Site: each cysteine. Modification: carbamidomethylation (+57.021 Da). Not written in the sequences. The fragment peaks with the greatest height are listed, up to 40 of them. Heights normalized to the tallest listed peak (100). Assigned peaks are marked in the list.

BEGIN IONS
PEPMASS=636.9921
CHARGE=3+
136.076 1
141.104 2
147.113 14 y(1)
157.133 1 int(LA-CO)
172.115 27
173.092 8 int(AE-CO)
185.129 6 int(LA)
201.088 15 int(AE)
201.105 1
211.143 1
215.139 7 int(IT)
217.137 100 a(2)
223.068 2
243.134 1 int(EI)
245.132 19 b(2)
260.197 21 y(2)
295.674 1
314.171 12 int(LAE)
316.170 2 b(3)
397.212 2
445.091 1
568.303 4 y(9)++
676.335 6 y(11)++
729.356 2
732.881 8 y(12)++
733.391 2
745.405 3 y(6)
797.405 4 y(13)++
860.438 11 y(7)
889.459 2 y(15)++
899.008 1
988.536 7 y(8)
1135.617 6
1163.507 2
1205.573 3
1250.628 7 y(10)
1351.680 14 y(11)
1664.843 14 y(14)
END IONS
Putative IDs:
- MLAEITDFKDNELELK (99%)
PTMs: none; Elemental formula: C84H137N19O29S; Calculated monoisotopic mass: 1907.9550 Da; Cleavages seen: 12 of 15; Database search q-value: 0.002; Precursor neutral mass: 1907.954 Da; Termini: one end was not made by the enzyme; Order not shown by the fragments: N11-E14

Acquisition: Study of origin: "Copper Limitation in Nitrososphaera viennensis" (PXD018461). Biological source: Nitrososphaera viennensis EN76. Sample details: strain: EN76; material: cells; treatment: copper limitation (TETA chelator); time: 13 days; extract: TRIzol protein extract. Protease for the digest: trypsin. Acquired on Q Exactive Plus. Processing: isotope clusters collapsed and converted to charge 1; other peaks left as measured.